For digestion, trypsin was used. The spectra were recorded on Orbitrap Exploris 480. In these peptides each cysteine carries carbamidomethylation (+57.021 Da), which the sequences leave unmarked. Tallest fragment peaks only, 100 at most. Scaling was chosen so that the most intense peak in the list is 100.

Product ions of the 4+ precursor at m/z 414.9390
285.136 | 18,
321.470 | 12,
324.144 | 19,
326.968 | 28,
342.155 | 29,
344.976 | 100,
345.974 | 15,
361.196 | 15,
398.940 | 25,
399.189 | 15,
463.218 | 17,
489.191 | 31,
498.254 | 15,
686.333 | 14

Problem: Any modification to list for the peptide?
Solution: Yes, the peptide bears oxidation on M4.

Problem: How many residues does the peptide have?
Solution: It has 13 residues.

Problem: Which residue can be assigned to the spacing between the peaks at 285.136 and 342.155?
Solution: Gap: 57.019 | Match: glycine (G) | Residue mass: 57.021

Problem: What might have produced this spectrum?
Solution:
1. HFGM[Oxidation]PEQQTSHWR [99%]

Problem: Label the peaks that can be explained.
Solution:
b2	285.14
b3-H2O	324.14
b3	342.16
y2	361.20
parent-CH4SO⁴⁺	398.94
y6-NH3²⁺	399.19
y7-NH3²⁺	463.22
b4	489.19
y3	498.25
y5	686.33

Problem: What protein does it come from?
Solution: Mechanosensitive channel MscK (mscK, P77338), residues 615 to 627.

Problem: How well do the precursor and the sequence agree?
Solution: The calculated m/z is 414.9389, so the error is +0.4 ppm.

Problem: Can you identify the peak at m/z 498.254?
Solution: Ion: y3. m/z: 498.254. Corresponds to the last 3 residues (HWR), charge 1+.

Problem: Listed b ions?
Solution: b2, b3 and b4.